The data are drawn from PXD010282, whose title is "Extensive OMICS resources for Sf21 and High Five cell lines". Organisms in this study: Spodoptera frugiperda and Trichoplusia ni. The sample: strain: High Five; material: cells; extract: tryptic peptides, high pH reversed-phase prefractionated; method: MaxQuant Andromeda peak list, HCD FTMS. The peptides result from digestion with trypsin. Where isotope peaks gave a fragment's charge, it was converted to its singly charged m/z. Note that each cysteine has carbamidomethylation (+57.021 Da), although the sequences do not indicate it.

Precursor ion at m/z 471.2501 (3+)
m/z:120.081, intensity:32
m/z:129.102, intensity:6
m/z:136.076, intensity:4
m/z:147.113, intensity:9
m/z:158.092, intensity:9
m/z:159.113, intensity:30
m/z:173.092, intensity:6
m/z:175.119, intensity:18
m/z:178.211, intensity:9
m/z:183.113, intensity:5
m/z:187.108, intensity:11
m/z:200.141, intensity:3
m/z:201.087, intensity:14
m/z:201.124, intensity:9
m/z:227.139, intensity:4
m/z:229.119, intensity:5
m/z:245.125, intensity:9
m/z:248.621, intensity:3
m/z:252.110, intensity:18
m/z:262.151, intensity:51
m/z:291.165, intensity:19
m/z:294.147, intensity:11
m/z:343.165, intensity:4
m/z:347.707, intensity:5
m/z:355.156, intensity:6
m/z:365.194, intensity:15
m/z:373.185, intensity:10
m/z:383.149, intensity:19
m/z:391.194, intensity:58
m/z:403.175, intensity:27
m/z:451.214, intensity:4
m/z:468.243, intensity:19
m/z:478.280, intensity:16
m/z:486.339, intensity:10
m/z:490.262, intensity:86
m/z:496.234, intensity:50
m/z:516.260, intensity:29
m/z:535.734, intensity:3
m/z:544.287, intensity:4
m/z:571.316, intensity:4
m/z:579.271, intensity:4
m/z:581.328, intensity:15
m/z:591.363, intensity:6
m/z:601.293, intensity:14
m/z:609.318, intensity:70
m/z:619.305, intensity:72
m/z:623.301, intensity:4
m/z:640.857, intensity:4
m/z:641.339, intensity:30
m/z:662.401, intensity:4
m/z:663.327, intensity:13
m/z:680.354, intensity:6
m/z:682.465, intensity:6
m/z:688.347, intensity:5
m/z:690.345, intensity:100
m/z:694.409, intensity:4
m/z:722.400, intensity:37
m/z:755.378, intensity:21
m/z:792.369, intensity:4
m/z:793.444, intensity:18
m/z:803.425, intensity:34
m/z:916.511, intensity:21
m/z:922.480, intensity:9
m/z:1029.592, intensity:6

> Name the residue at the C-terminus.
The residue is arginine (R).

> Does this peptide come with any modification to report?
No reportable modification.

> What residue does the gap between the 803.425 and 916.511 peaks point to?
The difference is 113.086, which corresponds to leucine or isoleucine (L/I), residue mass 113.084.

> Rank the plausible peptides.
MGGHLLIAEVESR - near certain, 99%

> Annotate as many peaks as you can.
158.09 y1-NH3, 173.09 internal AE-CO, 175.12 y1, 201.09 internal AE, 201.12 internal EV-CO, 229.12 internal EV, 245.13 y2-NH3, 248.62 b5 2+, 252.11 internal GGH, 262.15 y2, 355.16 a4, 365.19 internal GGHL, 373.19 y3-H2O, 383.15 b4, 391.19 y3, 490.26 y4, 496.23 b5, 601.29 y5-H2O, 609.32 b6, 619.31 y5, 640.86 y12 2+, 690.35 y6, 694.41 a7, 722.40 b7, 793.44 b8, 803.43 y7, 916.51 y8, 922.48 b9, 1029.59 y9

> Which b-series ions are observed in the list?
b4, b5, b6, b7, b8 and b9.